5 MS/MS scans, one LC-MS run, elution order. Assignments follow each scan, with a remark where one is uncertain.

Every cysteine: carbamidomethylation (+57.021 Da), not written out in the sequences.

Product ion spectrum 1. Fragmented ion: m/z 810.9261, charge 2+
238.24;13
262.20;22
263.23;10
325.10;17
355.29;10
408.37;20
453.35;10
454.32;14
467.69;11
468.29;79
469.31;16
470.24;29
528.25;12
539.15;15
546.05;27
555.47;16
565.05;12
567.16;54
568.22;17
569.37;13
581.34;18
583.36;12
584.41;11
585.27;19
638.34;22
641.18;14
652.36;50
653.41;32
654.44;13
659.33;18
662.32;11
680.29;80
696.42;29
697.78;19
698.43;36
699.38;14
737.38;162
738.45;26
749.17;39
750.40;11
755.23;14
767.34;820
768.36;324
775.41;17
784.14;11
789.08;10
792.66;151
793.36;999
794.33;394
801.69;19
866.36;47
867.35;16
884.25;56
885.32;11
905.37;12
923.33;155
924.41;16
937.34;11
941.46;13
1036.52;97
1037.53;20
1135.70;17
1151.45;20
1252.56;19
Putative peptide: EIDQVLGEGPITSEK(+6) (99%)
Chemical formula: C63[13C]6H115N17O27; Monoisotopic mass: 1619.8350 Da; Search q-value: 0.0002
Peak assignments: 468.29 -> b4-H2O, 469.31 -> b4-H2O isotope, 470.24 -> y4, 567.16 -> b5-H2O, 680.29 -> y6 or b6-H2O, 698.43 -> b6, 699.38 -> b6 isotope, 737.38 -> y7 or b7-H2O, 884.25 -> b8, 885.32 -> b8 isotope, 923.33 -> y9 or b9-H2O, 1036.52 -> y10, 1037.53 -> y10 isotope

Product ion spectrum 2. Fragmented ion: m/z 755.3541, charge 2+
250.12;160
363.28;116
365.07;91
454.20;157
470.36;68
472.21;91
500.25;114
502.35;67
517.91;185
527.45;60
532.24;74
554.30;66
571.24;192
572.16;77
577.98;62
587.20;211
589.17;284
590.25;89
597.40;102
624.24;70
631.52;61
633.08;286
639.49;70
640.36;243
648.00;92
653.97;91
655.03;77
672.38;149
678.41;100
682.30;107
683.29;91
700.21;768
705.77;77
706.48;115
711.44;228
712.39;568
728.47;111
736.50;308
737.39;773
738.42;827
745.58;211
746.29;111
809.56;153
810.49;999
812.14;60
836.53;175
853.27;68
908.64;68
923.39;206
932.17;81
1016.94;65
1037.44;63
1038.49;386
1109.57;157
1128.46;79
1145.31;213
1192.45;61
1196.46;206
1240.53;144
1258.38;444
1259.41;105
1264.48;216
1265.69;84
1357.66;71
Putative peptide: DPTSADLPWCDVK(+6) (99%)
Chemical formula: C59[13C]6H98N16O23S; Monoisotopic mass: 1508.6913 Da; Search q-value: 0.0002
Peak assignments: 454.20 -> b5-H2O, 472.21 -> b5, 527.45 -> y4, 587.20 -> b6, 640.36 -> y11-H2O++, 682.30 -> b7-H2O, 700.21 -> b7, 746.29 -> parent-H2O++, 810.49 -> y6, 923.39 -> y7, 1038.49 -> y8, 1109.57 -> y9, 1196.46 -> y10, 1240.53 -> b11-H2O, 1258.38 -> b11, 1259.41 -> b11 isotope, 1357.66 -> b12

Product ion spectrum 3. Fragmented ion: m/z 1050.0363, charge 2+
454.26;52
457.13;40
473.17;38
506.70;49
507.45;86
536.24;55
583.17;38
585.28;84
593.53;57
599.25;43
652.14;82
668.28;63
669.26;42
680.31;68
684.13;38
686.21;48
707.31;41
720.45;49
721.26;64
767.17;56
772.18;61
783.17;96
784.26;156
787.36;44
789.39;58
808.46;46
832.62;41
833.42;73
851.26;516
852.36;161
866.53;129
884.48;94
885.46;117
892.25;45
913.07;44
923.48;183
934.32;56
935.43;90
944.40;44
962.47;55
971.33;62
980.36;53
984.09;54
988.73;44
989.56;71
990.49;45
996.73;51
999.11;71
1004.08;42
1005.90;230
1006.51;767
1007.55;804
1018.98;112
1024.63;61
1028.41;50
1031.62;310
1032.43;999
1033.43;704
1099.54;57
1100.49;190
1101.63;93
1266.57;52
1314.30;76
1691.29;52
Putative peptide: DLLVTGAYEITDQSGGAGGLR(+6) (80%); else another sequence or form (20%)
Peak assignments: 536.24 -> y6, 593.53 -> y7, 599.25 -> b6, 652.14 -> b7-H2O, 680.31 -> y8, 808.46 -> y9, 833.42 -> b8, 923.48 -> y10, 944.40 -> b9-H2O, 962.47 -> b9, 1007.55 -> y11-NH3, 1024.63 -> y11, 1266.57 -> y13

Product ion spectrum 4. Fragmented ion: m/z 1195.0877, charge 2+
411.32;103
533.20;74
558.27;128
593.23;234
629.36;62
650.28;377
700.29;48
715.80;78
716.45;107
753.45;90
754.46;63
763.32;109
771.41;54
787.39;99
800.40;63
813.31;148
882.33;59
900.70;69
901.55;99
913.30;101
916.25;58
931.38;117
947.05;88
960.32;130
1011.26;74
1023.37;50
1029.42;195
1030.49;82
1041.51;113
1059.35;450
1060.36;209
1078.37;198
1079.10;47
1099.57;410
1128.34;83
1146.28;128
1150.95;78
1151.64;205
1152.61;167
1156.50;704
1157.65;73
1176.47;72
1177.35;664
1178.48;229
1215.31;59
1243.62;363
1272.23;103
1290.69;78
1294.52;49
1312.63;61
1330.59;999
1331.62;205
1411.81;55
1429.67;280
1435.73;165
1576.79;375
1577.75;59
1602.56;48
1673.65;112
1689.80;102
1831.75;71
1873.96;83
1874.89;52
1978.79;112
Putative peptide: DDGLADLLFVSSGPTNASAFTER(+6) (99%)
Chemical formula: C97[13C]6H159N27O38; Monoisotopic mass: 2388.1541 Da; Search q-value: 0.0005
Peak assignments: 411.32 -> y3, 558.27 -> y4, 629.36 -> y5, 700.29 -> b7, 716.45 -> y6, 787.39 -> y7, 813.31 -> b8, 901.55 -> y8, 960.32 -> b9, 1041.51 -> b10-H2O, 1059.35 -> b10, 1060.36 -> b10 isotope, 1099.57 -> y10, 1128.34 -> b11-H2O or y22-H2O++, 1146.28 -> b11, 1156.50 -> y11, 1157.65 -> y11 isotope, 1243.62 -> y12, 1290.69 -> b13, 1312.63 -> y13-H2O, 1330.59 -> y13, 1331.62 -> y13 isotope, 1411.81 -> y14-H2O, 1429.67 -> y14, 1576.79 -> y15, 1577.75 -> y15 isotope, 1602.56 -> b16, 1673.65 -> b17, 1689.80 -> y16, 1831.75 -> b19, 1978.79 -> b20

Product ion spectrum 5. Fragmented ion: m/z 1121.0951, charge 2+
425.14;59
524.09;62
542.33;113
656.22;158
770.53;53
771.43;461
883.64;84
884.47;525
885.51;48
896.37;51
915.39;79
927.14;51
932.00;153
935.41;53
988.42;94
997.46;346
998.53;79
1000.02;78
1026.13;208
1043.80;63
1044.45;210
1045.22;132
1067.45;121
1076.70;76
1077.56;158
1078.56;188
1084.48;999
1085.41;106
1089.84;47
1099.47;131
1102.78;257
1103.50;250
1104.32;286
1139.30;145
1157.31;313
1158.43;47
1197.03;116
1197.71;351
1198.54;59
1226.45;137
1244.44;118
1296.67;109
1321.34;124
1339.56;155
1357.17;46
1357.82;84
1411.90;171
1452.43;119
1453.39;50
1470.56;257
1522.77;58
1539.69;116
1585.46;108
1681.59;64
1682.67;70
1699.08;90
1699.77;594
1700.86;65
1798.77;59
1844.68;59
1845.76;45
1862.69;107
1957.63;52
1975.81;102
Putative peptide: ELEAVCQDVLSLLDNYLIK(+6) (99%)
Chemical formula: C93[13C]6H163N23O33S; Monoisotopic mass: 2240.1706 Da; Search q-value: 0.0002
Peak assignments: 425.14 -> b4-H2O, 524.09 -> b5-H2O, 542.33 -> y4 or b5, 656.22 -> y5, 770.53 -> y13++, 771.43 -> y6, 884.47 -> y7, 885.51 -> y7 isotope, 935.41 -> y16++, 997.46 -> y8, 998.53 -> y8 isotope, 1000.02 -> y17++, 1044.45 -> b9, 1067.45 -> y9-NH3, 1084.48 -> y9, 1085.41 -> y9 isotope, 1139.30 -> b10-H2O, 1157.31 -> b10, 1158.43 -> b10 isotope, 1197.71 -> y10, 1198.54 -> y10 isotope, 1226.45 -> b11-H2O, 1244.44 -> b11, 1296.67 -> y11, 1339.56 -> b12-H2O, 1357.82 -> b12, 1411.90 -> y12, 1470.56 -> b13, 1522.77 -> y13-NH3, 1539.69 -> y13, 1585.46 -> b14, 1699.77 -> y14, 1700.86 -> y14 isotope, 1798.77 -> y15, 1844.68 -> b16-H2O, 1862.69 -> b16, 1975.81 -> b17

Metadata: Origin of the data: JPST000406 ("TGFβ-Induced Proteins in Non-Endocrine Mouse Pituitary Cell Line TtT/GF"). The origin of the sample is Mus musculus. Digestion of the proteins employed trypsin. The data come from LTQ Orbitrap. MS2 resolution: low (0.5 m/z tolerance).